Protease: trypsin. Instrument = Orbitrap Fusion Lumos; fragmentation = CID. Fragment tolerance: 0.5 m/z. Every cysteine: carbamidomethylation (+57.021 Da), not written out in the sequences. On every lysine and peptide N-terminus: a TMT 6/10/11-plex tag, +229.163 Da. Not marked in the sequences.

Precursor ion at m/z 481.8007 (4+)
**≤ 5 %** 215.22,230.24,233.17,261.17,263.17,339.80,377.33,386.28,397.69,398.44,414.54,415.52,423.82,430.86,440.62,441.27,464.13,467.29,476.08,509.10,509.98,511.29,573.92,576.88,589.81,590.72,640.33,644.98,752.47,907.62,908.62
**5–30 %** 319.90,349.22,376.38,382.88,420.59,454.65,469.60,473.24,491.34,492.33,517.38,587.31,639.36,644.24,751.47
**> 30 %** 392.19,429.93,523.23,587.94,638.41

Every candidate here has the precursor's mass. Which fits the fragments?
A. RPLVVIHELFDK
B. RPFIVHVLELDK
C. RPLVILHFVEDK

A
b and y ions matched in the spectrum: 19 for A, 8 for B and 4 for C.

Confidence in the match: confident
Ion assignments:
429.93,b_9^3
392.19,b_8^3
523.23,b_7^2
638.41,y_3
491.34,y_2
639.36,y_3+i
376.38,y_1
349.22,b_7^3
517.38,b_11^3
454.65,b_6^2
587.31,b_8^2
644.24,b_9^2
492.33,y_2+i
751.47,y_4
319.90,y_3^2
377.33,y_1+i